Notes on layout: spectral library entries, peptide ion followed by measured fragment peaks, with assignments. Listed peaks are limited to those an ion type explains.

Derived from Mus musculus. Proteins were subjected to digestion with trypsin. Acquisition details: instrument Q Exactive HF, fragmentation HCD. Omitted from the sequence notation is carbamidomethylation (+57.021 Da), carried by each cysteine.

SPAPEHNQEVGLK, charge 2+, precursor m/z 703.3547
129.10 (914) y1-H2O / 130.09 (529) y1-NH3 / 147.11 (1000) y1 / 157.10 (481) a2 / 185.09 (714) b2 /
228.13 (174) a3 / 238.12 (252) b3-H2O / 256.13 (406) b3 / 260.20 (414) y2 / 317.22 (468) y3 /
416.28 (212) y4 / 462.74 (295) y8++ / 575.79 (851) y10++ / 611.31 (229) y11++ / 787.43 (228) y7 /
924.49 (279) y8 / 1053.52 (185) y9 / 1146.51 (104) b11 / 1150.57 (618) y10 / 1221.62 (194) y11
Confidence in the match: almost certain, 99%